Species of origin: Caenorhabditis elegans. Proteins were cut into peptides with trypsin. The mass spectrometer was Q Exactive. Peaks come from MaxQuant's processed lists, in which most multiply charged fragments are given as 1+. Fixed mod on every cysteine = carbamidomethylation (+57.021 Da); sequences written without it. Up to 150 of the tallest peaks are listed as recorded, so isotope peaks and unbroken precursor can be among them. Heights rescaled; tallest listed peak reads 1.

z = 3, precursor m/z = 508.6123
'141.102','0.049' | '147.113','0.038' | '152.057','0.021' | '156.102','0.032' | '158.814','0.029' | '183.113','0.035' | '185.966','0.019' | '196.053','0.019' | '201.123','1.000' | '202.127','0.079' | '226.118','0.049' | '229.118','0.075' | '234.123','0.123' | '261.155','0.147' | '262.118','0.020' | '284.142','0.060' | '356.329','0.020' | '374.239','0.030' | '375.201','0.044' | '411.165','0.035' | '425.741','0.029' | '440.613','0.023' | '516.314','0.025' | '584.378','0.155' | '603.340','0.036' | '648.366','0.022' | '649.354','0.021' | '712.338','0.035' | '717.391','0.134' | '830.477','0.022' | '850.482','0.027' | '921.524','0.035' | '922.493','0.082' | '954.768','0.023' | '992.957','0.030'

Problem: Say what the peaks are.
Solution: y1 at 147.113, a2 at 201.123, a2 M+1 at 202.127, b2 at 229.118, internal-NF-CO at 234.123, y2 at 261.155, internal-NF at 262.118, y3 at 374.239, internal-INF at 375.201, y7++ at 425.741, y5 at 584.378, y11++ at 648.366, y7 at 850.482, y8 at 921.524

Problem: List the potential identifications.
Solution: DINFLAHEPIINK, almost certain, 99%

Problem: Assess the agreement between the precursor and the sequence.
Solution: +0.5 ppm, based on a calculated m/z of 508.6121.

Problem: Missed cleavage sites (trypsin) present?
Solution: No.

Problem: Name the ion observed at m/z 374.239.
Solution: The signal at m/z 374.239 is annotated y3: the last 3 residues (INK), charge 1+.

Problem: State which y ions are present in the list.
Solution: y1, y2, y3, y5, y7, y8 and y11.